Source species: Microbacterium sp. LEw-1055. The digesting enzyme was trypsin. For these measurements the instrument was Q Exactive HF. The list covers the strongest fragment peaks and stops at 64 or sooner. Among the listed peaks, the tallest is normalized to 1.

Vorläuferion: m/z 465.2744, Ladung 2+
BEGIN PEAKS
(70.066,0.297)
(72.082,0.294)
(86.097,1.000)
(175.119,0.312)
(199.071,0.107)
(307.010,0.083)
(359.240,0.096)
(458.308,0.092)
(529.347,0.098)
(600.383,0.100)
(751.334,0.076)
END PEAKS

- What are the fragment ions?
  m/z 86.097: imm(L/I)
m/z 175.119: y1
m/z 72.082: imm(V)
m/z 199.071: b2-H2O
m/z 600.383: y6
m/z 529.347: y5
m/z 359.240: y3
m/z 458.308: y4

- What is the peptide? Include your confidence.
  ESLAAVLAR [firm]